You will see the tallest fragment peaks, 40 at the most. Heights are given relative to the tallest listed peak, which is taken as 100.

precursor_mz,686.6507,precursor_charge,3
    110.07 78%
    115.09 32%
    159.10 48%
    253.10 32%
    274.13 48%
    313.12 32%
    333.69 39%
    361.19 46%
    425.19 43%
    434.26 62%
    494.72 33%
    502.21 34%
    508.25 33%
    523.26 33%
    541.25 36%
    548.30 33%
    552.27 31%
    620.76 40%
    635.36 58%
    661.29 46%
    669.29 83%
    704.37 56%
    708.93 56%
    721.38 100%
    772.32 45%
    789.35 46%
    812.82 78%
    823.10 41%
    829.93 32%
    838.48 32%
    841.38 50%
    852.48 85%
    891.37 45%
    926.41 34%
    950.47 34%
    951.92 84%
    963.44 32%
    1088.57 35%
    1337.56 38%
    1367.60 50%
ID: [TMTpro]-EWTPC[Carbamidomethyl]GPHQGQDEGR, confident
Modifications: a TMTpro tag on the N-terminus and carbamidomethylation on C5
Chemical formula: C80[13C]7H129N25[15N]2O29S
Cleavages seen: 7 of 14
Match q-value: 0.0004
Protein match: Sterile alpha motif domain-containing protein 1 (SAMD1, Q6SPF0)
Residues: 379-393
Protein's organism: Homo sapiens
Peaks accounted for: 361.19 = y3, 661.29 = y6, 789.35 = y7, 926.41 = y8, 620.76 = y11²⁺, 1337.56 = y12, 669.29 = y12²⁺, 434.26 = b1, 721.38 = b3, 772.32 = y7-NH3, 110.07 = imm(H)

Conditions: Biological source: Homo sapiens. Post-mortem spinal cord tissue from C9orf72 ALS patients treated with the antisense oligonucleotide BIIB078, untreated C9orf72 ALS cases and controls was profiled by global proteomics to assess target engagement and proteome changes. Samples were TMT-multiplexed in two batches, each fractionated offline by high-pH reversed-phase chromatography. Experimental condition: run type: fraction series; material: spinal cord tissue; extract: high-pH reversed-phase peptide fraction; fraction: 49. Cleaved with trypsin. The measurements used Orbitrap Astral as the mass spectrometer and HCD for fragmentation.